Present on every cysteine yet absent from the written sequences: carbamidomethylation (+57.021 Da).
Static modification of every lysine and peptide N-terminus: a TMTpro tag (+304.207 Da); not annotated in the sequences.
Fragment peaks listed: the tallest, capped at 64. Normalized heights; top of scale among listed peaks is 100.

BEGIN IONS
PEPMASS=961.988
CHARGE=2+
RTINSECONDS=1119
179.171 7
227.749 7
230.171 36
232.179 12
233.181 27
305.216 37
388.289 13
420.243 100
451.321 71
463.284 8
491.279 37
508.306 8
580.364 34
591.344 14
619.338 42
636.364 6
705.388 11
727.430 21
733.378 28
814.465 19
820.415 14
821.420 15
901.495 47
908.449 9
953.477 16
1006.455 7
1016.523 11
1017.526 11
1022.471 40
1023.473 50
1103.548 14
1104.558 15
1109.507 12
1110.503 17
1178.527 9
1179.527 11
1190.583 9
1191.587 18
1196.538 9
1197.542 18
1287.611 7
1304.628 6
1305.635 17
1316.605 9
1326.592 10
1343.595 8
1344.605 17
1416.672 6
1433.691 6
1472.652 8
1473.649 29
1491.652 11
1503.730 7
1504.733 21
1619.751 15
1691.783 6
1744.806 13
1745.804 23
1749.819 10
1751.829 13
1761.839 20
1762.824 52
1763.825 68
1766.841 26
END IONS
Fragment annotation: 305.216 -> cleaved tag, 420.243 -> b1, 451.321 -> y1, 463.284 -> a2, 491.279 -> b2, 580.364 -> y2, 591.344 -> a3, 619.338 -> b3, 705.388 -> a4, 727.430 -> y3, 733.378 -> b4, 814.465 -> y4, 820.415 -> b5, 821.420 -> b5 iso1, 901.495 -> y5, 953.477 -> p-17(2+), 1016.523 -> y6, 1017.526 -> y6 iso1, 1022.471 -> b7, 1023.473 -> b7 iso1, 1103.548 -> y7, 1104.558 -> y7 iso1, 1109.507 -> b8, 1178.527 -> b9-18, 1179.527 -> b9-18 iso1, 1190.583 -> y8, 1196.538 -> b9, 1287.611 -> y9-17, 1304.628 -> y9, 1326.592 -> b10-17, 1343.595 -> b10, 1472.652 -> b11, 1503.730 -> y11
Rank 1: DAQNSSDSSFEK
How sure: high, 99%
Lower-ranked matches: none found
Elemental formula: C68[13C]14H129N17[15N]4O31; Calculated monoisotopic mass: 1921.9514 Da; Matched intensity: 58%; Bonds covered: 11 of 11; From protein: ATPase family AAA domain-containing protein 2 (ATAD2, Q6PL18); Location: 80-91; Protein's organism: Homo sapiens; Neutral mass: 1921.961 Da; Order not shown by the fragments: none

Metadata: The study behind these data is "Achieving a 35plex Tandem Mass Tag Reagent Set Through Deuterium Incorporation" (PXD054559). Organism(s): Homo sapiens. Experimental condition: material: cells. The proteins underwent trypsin digestion. Ion dissociation was performed by HCD.